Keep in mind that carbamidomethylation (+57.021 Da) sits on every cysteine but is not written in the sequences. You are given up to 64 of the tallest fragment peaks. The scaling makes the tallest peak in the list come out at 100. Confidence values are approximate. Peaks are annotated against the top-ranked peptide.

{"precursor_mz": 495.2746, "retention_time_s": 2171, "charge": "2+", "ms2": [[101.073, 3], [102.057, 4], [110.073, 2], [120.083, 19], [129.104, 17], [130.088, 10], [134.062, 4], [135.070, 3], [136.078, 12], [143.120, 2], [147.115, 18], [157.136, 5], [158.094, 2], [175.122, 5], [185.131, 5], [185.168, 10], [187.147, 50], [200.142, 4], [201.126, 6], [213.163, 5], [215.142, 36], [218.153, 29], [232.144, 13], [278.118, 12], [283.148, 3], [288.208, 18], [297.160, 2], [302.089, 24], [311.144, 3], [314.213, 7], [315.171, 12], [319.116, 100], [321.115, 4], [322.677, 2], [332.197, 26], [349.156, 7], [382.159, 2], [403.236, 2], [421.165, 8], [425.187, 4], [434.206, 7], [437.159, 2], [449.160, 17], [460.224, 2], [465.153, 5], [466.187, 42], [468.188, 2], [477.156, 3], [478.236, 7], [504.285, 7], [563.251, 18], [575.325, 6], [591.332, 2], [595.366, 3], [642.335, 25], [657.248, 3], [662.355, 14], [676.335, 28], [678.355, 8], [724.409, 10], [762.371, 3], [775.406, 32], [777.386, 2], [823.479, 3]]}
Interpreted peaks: 175.12 y1 +R, 232.14 y2 +G, 434.21 y4 +SD, 563.25 y5 +E, 676.34 y6 +I, 775.41 y7 +V, 215.14 b2 +TL, 314.21 b3 +V, 158.09 y1-NH3, 187.15 a2, 102.06 immonium E
Putative peptide: TLVIESDGR
Confidence in the match: 0.99
Could also be: none
Modifications: none
Formula: C41H72N12O16
Precursor mass error: +15.9 ppm
Matched intensity: 27%
Backbone bonds with an ion: 6 of 8
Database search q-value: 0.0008
Species: Brochothrix thermosphacta
Residues whose order the peaks leave open: T1-L2, S6-D7

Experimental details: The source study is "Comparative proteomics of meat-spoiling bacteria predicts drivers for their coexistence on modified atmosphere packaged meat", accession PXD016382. Sample conditions: material: bacterial cells; medium: meat simulation medium; time: exponential growth phase. Proteolysis was carried out with trypsin. Instrument = Q Exactive HF-X; fragmentation = HCD.